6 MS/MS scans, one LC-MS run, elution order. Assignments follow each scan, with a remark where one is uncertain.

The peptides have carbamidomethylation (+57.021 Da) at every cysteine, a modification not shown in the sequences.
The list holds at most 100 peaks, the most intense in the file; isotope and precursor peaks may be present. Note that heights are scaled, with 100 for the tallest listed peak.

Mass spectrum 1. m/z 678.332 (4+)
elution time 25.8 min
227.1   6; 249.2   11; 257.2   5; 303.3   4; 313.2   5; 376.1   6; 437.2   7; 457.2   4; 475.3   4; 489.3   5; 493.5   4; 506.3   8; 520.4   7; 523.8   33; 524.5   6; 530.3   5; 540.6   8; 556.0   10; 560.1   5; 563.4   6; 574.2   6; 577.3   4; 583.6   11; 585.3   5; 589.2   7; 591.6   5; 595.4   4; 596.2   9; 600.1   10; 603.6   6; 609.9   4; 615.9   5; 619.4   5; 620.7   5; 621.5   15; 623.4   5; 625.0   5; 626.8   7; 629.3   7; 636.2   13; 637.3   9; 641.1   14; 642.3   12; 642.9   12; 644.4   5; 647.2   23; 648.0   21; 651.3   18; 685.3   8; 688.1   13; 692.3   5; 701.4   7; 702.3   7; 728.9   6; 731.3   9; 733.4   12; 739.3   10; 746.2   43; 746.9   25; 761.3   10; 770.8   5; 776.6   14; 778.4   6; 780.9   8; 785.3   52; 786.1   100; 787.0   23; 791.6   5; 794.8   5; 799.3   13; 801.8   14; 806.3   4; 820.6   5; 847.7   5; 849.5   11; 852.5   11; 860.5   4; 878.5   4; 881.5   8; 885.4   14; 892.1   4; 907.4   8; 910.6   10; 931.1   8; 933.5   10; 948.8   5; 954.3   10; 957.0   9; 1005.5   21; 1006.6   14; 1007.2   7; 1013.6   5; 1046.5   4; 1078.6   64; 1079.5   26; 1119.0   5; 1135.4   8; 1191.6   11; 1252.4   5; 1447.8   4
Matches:
  [+27.9949]-KCSAPEPSQKPPGKPCPGLAYEQR: 0.50
  KCS[+27.9949]APEPSQKPPGKPCPGLAYEQR: 0.25
  another sequence or form: 0.25
Too few site-determining ions to place the modification firmly.
What each peak is for the first candidate:
  785.3 y14^2+
  746.2 y20^3+
  523.8 y14^3+
  1005.5 y18^2+
  885.4 b8
  776.6 y14-18^2+
  849.5 y15^2+
  761.3 b14^2+ or y6-18
  933.5 y8
  957.0 y17^2+
  701.4 b6
  376.1 a3
  1013.6 b9
  303.3 y2
  457.2 b4-18
  475.3 b4
  577.3 y4-18
  595.4 y4

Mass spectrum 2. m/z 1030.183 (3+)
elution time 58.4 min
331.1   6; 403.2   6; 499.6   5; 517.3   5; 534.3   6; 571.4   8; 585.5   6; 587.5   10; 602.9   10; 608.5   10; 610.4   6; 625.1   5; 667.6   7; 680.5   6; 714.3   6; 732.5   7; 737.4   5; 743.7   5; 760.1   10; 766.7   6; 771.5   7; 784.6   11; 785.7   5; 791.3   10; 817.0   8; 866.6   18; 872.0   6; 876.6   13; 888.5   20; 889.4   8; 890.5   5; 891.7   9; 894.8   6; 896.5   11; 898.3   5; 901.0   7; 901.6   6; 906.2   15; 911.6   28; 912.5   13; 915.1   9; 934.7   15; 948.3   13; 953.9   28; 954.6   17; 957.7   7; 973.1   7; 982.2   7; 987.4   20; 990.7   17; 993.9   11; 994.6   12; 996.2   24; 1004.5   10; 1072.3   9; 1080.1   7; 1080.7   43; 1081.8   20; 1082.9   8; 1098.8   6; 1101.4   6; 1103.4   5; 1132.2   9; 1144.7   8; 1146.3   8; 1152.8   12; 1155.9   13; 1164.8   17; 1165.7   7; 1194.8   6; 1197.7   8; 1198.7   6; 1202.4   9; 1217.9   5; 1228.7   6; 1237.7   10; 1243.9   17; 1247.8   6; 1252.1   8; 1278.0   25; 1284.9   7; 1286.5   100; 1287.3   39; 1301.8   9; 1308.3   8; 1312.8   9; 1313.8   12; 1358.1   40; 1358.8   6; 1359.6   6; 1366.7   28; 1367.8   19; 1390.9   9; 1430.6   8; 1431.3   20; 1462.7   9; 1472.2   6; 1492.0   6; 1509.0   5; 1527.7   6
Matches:
  EVKCPFPSRPDN[+0.9840]GFVNYPAKPTLYYK: 0.70
  EVKCPFPSRPDNGFVN[+0.9840]YPAKPTLYYK: 0.05
  another sequence or form: 0.25
Too few site-determining ions to place the modification firmly.
What each peak is for the first candidate:
  1286.5 y22^2+
  1080.7 y9
  1358.1 y11
  1366.7 y23^2+
  996.2 b17-18^2+
  888.5 y15^2+
  1081.8 y9 iso1
  866.6 b15^2+
  1243.9 y10
  1164.8 y20^2+
  1155.9 y20-18^2+
  994.6 y17^2+
  1313.8 b11
  784.6 y6
  1252.1 b22^2+
  817.0 b14^2+
  785.7 y6 iso1
  517.3 b4

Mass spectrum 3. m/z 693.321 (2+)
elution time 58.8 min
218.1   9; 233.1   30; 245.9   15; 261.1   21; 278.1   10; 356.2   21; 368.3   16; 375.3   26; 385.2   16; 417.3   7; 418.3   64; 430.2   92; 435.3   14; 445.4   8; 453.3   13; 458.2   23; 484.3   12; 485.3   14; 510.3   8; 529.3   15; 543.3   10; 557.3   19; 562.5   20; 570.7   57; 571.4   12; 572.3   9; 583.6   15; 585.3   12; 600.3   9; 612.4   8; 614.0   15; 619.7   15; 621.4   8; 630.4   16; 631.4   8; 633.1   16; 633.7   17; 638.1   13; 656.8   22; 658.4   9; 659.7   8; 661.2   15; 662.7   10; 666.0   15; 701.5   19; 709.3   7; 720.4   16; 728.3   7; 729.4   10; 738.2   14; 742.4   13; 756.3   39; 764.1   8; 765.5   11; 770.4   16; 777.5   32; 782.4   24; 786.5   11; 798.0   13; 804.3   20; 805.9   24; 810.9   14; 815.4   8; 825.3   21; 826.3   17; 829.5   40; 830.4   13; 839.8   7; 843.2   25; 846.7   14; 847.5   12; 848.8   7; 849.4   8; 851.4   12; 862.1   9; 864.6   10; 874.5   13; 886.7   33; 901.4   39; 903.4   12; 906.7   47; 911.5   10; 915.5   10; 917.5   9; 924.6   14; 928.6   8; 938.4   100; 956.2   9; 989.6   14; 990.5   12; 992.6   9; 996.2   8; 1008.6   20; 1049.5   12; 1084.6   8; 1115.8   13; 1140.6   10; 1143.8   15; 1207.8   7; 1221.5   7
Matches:
  [+27.9949]-GCPDVQASLPDAK: 0.90
Theoretical neutral mass: 1384.6293 Da; Explained intensity: 33%
What each peak is:
  938.4 b9-18
  430.2 y4
  570.7 y11^2+
  829.5 y8
  756.3 b7
  843.2 b8
  458.2 b4
  825.3 b8-18
  701.5 y7
  557.3 b5
  630.4 y6
  529.3 a5
  245.9 b2
  738.2 b7-18
  830.4 y8 iso1
  1140.6 y11
  543.3 y5
  218.1 y2 or a2
  928.6 y9
  631.4 y6 iso1
  612.4 y6-18
  1221.5 b12-18
  728.3 a7

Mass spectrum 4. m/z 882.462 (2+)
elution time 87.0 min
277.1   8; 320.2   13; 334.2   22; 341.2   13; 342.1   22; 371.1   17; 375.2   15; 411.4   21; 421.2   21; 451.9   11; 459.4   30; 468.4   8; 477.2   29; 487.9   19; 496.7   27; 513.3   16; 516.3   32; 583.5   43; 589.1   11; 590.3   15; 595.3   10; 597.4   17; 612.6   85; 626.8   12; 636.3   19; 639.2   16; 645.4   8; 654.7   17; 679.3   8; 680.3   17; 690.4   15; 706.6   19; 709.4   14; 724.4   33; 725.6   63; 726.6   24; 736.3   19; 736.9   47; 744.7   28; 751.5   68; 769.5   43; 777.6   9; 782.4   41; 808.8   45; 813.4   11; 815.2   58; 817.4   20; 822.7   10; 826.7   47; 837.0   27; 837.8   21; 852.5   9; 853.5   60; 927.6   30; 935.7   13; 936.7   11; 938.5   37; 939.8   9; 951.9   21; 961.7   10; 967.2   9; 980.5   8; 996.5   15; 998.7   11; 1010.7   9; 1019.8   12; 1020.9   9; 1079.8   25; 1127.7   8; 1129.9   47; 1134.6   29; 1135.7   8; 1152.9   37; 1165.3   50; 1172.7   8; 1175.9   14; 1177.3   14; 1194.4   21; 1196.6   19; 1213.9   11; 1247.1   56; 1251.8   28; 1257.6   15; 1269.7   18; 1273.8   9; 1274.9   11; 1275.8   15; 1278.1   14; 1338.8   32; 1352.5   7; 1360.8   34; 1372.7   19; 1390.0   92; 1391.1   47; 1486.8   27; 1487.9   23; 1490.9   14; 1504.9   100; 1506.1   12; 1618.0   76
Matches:
  [+27.9949]-NRDVVLTTTFVDDIK: 0.70
  another sequence or form: 0.30
What each peak is:
  1504.9 b13
  1390.0 b12
  612.6 b5
  1618.0 b14
  725.6 b6
  1391.1 b12 iso1
  826.7 b7
  938.5 y8
  1152.9 y10
  927.6 b8
  1251.8 y11
  726.6 b6 iso1
  1175.9 b10
  626.8 y11^2+
  1506.1 b13 iso1
  1274.9 b11
  1010.7 b9-18

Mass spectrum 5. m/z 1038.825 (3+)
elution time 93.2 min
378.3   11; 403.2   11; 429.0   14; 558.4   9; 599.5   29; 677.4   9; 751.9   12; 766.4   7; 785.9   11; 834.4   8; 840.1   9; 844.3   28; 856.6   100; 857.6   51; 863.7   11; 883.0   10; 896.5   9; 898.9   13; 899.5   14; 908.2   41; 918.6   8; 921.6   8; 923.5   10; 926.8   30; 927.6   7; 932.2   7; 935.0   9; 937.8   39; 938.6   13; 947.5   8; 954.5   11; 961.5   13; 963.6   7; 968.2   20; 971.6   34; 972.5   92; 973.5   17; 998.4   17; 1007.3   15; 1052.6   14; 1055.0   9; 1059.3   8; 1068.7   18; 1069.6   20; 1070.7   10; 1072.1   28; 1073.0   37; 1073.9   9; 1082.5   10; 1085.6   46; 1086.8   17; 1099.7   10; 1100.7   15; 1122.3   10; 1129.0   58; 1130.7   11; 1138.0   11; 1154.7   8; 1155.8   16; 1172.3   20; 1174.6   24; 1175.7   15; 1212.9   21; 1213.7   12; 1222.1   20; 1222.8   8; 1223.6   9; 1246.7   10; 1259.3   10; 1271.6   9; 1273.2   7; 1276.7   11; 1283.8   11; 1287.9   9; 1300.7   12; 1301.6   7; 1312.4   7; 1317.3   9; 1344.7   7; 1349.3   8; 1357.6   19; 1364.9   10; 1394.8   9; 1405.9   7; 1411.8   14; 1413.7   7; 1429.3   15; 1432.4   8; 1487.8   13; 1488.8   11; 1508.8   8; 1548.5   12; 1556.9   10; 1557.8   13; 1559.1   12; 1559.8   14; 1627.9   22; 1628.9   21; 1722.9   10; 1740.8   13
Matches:
  LQETSNWLLSQQQAD[-18.0106]GSFQDPCPVLDR: 0.70
  LQETSNWLLSQQQADGS[-18.0106]FQDPCPVLDR: 0.20
Too few site-determining ions to place the modification firmly.
What each peak is for the first candidate:
  856.6 y7
  972.5 b8
  1129.0 y20^2+
  857.6 y7 iso1
  1085.6 b9
  908.2 y16^2+
  1073.0 b19^2+
  971.6 y8
  599.5 y5
  1072.1 y19^2+
  844.3 y15^2+
  1627.9 b14
  1628.9 b14 iso1
  973.5 b8 iso1
  1411.8 b12-17
  1487.8 y13
  1300.7 b11
  1283.8 b11-17
  1488.8 y13 iso1
  403.2 y3
  954.5 b8-18 or y8-17
  1246.7 y10
  1082.5 y9-17
  1099.7 y9
  1556.9 b13
  935.0 b17^2+
  1154.7 b10-18
  1301.6 b11 iso1

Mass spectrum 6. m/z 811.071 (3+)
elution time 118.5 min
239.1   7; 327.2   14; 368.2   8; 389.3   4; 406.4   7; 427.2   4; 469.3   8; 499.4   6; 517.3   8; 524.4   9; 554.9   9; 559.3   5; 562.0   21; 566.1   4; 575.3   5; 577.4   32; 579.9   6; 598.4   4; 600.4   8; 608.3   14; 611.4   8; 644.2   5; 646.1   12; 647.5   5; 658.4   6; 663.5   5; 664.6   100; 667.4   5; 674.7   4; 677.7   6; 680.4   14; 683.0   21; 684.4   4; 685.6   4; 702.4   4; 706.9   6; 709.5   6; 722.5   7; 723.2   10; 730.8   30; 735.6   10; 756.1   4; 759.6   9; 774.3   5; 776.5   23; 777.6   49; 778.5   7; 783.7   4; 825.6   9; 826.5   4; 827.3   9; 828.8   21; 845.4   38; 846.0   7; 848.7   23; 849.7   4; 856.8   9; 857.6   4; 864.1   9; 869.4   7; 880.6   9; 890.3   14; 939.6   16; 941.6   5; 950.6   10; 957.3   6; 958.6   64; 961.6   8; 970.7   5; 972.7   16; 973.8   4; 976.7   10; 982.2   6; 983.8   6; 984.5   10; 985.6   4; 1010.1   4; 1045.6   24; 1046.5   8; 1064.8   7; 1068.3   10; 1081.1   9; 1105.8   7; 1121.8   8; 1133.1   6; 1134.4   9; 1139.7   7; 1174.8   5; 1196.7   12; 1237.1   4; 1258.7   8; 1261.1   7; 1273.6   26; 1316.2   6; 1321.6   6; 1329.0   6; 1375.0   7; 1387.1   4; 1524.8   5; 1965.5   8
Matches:
  [+27.9949]-HVEDVPAFQALGSLNDLQFFR: 0.90
Theoretical neutral mass: 2430.1968 Da; Explained intensity: 15%
What each peak is:
  776.5 b7
  828.8 y14^2+
  562.0 b10^2+
  939.6 y7
  608.3 b5
  1196.7 y10
  864.1 y15^2+
  825.6 y6
  469.3 y3
  1121.8 y9-18
  1139.7 y9
  982.2 b18^2+
  826.5 y6 iso1

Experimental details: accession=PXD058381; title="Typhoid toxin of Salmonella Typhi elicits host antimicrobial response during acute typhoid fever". Sample organism: Homo sapiens. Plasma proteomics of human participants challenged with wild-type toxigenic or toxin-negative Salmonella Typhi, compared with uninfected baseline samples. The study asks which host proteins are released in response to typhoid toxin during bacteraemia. Recorded for this sample: material: blood plasma, immunodepleted of 14 abundant proteins. Digest: trypsin. Fragment spectra were generated by CID and measured on LTQ Orbitrap Elite. Fragment tolerance: 0.5 m/z.